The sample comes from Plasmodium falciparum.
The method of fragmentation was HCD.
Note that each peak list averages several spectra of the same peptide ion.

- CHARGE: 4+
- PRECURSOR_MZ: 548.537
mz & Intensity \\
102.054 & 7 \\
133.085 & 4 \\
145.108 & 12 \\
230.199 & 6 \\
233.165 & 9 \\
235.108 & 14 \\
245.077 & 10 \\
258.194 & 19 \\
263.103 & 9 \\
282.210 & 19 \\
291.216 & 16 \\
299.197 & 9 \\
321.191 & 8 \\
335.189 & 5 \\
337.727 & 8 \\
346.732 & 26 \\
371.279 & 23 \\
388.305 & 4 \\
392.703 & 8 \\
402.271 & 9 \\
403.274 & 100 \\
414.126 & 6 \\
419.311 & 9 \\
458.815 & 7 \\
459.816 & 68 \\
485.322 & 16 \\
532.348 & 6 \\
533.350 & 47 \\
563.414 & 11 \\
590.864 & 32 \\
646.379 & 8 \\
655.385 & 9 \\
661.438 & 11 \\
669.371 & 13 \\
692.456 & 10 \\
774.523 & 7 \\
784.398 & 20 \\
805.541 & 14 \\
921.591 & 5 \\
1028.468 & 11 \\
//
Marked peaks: y(1) +K(itraq4) = 291.216, y(2) +K(itraq4) = 563.414, y(2)^2 = 282.210, y(3) +E = 692.456, y(3)^2 = 346.732, y(4) +L = 805.541, y(4)^2 = 403.274, y(5)^2 +L = 459.816, y(6)^2 +F = 533.350, y(7)^2 +D = 590.864, y(8)^2 +E = 655.385, b(1) +(itraq4)-I = 258.194, b(2) +I = 371.279, b(3) +N = 485.322, y(3)-H2O^2 = 337.727, y(8)-H2O^2 = 646.379, b(5)-H3PO4 = 669.371, b(6)-H3PO4 = 784.398, b(8)-H3PO4 = 1028.468, a(1) = 230.199, int(DF-CO) = 235.108, int(DE) = 245.077, int(DF) = 263.103, imm E = 102.054, intact tag = 145.108
Possible peptides:
- (itraq4)-IINS(ph)DDEDFLLEK(itraq4)K(itraq4)	high, 99%
PTMs: an iTRAQ 4-plex tag on the N-terminus, phosphorylation on S4, an iTRAQ 4-plex tag on K13 and an iTRAQ 4-plex tag on K14
Molecular formula: C86[13C]9H156N20[15N]3O33P
Calculated mass: 2190.1187 Da
Share of listed intensity explained: 83%
Backbone bonds with an ion: 11 of 13
Residues whose order the peaks leave open: S4-D6